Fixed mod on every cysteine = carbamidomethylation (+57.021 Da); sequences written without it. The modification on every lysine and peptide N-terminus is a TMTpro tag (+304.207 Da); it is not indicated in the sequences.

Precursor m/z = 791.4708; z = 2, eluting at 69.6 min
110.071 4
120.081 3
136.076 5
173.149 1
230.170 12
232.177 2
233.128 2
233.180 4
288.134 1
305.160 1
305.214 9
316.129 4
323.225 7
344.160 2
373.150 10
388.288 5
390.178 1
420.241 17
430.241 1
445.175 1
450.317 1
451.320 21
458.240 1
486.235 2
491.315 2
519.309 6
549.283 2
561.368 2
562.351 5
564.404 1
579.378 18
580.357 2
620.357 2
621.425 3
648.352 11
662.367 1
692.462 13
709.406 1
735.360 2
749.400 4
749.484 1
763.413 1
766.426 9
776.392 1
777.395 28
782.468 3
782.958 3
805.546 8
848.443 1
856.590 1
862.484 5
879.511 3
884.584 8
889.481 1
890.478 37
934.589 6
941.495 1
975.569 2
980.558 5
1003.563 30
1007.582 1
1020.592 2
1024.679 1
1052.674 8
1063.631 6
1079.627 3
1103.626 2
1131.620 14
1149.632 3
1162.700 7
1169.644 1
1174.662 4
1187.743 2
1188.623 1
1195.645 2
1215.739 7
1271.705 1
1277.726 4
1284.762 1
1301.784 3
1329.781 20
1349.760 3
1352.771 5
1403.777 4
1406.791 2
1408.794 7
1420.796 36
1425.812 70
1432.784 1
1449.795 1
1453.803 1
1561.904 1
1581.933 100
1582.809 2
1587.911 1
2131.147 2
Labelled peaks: 451.32 is y1+, 579.38 is y2+, 692.46 is y3+, 805.55 is y4+, 934.59 is y5+, 1063.63 is y6+, 1162.70 is y7+, 420.24 is b1+, 519.31 is b2+, 648.35 is b3+, 777.40 is b4+, 890.48 is b5+, 1003.56 is b6+, 1131.62 is b7+, 561.37 is y2-H2O+, 562.35 is y2-NH3+, 491.32 is a2+, 620.36 is a3+, 749.40 is a4+, 862.48 is a5+, 975.57 is a6+, 1103.63 is a7+, 782.47 is precursor-H2O++, 782.96 is precursor-NH3++, 1581.93 is precursor+, 305.21 is cleaved tag
Proposed sequence: DVEELIQK
Reliability: secure
Modifications: only the fixed ones | Calculated monoisotopic mass: 1580.9271 Da | Matched intensity: 53% | Bonds covered: 7 of 7 | Precursor neutral mass: 1580.927 Da | Residues whose order the peaks leave open: none

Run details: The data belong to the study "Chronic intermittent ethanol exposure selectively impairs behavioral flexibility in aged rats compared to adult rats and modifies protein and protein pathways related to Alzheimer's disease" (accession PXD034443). Derived from Rattus norvegicus. Sample details: material: hippocampus; time: young adult (8 weeks old at start); tmt mix: ethanol gavage and water gavage rats; fraction: 20. Cleaved with trypsin. The instrument used was Q Exactive HF.